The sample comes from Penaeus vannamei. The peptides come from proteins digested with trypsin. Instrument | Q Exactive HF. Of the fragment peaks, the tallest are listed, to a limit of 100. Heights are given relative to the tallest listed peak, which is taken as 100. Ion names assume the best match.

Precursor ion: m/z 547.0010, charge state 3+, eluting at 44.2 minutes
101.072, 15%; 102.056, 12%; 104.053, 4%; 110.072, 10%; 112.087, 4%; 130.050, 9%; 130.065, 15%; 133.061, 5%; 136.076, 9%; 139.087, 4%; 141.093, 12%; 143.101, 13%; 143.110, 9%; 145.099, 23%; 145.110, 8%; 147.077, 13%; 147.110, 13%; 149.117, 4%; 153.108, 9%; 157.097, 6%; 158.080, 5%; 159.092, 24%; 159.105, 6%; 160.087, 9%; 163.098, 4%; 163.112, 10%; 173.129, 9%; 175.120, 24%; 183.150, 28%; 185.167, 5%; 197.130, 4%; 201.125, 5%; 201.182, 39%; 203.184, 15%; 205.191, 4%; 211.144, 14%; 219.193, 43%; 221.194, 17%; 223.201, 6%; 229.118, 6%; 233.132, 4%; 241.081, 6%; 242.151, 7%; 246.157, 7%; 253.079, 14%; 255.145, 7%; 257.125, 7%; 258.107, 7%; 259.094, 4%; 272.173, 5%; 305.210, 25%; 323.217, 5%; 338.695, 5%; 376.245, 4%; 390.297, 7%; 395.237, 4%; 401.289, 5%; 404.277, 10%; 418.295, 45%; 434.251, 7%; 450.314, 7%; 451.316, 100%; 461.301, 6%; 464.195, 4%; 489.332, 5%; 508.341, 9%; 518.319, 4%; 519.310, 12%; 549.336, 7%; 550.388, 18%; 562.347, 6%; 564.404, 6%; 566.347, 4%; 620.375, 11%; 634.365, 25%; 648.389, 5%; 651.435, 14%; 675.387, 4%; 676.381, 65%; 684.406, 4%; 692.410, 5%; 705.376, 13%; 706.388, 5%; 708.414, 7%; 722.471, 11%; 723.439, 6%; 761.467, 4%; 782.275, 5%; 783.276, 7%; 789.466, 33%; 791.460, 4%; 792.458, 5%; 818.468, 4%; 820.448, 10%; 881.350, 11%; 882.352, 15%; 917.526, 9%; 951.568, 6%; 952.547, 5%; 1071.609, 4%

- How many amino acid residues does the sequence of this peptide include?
  The peptide is 9 residues long.

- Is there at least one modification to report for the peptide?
  Yes, record an iTRAQ 8-plex tag on the N-terminus and an iTRAQ 8-plex tag on K9.

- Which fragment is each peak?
  451.316 -> y1, 550.388 -> y2, 651.435 -> y3, 722.471 -> y4, 418.295 -> b1, 676.381 -> b3, 789.466 -> b4, 917.526 -> b5, 390.297 -> a1, 648.389 -> a3, 761.467 -> a4, 101.072 -> imm. Q, 102.056 -> imm. E, 305.210 -> whole tag

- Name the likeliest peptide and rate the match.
  (+304.21)-LEELQATVK(+304.21) (almost certain, 99%)

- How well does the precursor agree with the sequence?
  The deviation from the calculated m/z of 547.0011 is -0.1 ppm.